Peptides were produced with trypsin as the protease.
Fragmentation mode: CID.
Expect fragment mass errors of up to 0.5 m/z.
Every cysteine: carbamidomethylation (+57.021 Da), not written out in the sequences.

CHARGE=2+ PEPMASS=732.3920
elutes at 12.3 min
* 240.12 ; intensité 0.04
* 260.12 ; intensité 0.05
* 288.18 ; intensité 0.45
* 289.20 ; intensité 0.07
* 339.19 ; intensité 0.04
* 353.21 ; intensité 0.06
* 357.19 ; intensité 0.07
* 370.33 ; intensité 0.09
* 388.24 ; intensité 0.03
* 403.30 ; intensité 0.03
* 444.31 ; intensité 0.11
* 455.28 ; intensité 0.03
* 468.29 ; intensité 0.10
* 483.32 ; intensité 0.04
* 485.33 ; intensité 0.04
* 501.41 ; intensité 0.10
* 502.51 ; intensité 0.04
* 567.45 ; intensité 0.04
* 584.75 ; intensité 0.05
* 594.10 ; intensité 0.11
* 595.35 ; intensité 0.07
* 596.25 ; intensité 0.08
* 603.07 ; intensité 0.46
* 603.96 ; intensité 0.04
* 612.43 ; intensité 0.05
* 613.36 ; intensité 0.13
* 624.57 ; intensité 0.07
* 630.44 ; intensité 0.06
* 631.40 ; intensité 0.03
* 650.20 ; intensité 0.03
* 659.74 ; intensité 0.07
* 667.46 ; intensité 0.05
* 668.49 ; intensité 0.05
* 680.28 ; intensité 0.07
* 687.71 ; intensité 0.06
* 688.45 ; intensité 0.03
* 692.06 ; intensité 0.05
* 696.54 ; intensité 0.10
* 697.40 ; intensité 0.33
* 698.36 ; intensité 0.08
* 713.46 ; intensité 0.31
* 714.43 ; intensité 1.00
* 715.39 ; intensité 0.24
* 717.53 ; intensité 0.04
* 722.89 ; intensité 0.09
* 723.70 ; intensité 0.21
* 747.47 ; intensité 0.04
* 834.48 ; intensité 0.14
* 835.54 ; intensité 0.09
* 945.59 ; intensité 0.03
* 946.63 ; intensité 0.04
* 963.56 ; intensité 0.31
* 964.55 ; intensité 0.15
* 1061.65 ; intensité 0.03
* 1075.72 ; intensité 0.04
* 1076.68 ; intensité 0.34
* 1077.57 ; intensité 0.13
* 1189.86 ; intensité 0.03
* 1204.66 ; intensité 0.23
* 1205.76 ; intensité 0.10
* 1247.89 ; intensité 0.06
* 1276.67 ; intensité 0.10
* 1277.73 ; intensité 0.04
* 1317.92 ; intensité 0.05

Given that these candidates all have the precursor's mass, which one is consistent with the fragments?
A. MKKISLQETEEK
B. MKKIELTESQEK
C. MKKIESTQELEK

The answer is C, MKKIESTQELEK. Ion types: b and y; matched: 9 for A, 11 for B and 15 for C.

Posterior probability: 99%
Labelled peaks: 260.12 -> b(2), 370.33 -> b(3)-18, 388.24 -> b(3), 483.32 -> b(4)-18, 501.41 -> b(4), 502.51 -> b(4)+i, 594.10 -> y(10)-18^2, 603.07 -> y(10)^2, 612.43 -> b(5)-18, 613.36 -> b(5)-17, 630.44 -> b(5), 717.53 -> b(6), 723.70 -> p-18^2, 747.47 -> y(6), 834.48 -> y(7), 835.54 -> y(7)+i, 945.59 -> y(8)-18, 946.63 -> b(8), 963.56 -> y(8), 964.55 -> y(8)+i, 1075.72 -> b(9), 1076.68 -> y(9), 1077.57 -> y(9)+i, 1204.66 -> y(10), 1205.76 -> y(10)+i